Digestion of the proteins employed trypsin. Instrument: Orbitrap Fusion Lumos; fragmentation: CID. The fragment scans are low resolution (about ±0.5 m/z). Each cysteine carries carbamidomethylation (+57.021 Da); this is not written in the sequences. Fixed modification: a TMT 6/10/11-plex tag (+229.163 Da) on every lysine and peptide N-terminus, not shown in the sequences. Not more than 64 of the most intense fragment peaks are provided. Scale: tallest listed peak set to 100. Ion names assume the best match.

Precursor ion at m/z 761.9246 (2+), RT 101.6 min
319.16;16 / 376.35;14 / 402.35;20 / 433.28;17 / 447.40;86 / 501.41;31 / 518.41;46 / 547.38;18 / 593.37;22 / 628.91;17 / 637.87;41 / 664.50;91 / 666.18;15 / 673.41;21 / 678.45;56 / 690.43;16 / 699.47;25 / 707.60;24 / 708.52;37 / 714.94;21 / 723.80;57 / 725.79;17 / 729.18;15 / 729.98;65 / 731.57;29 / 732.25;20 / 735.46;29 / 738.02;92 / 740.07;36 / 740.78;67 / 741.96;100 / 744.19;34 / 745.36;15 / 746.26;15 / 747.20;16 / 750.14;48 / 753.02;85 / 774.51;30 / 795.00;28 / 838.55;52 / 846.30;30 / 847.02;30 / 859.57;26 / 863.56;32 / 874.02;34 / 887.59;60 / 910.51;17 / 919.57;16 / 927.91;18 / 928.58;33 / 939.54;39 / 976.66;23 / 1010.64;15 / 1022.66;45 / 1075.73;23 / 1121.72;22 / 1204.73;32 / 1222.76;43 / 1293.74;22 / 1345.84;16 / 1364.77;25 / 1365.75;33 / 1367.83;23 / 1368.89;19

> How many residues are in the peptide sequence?
It contains 12 residues.

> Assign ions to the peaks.
y3 319.16, b2 402.35, b3 501.41, y5 547.38, b4 664.50, a5 707.60, b5 735.46, precursor-H2O²⁺ 753.02, y8 859.57, b6 863.56, b7 976.66, y9 1022.66, b8 1075.73, y10 1121.72, b9 1204.73, y11 1222.76

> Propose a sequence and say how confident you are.
1) ATVYAQLVESGR, confident

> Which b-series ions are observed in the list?
b2, b3, b4, b5, b6, b7, b8 and b9.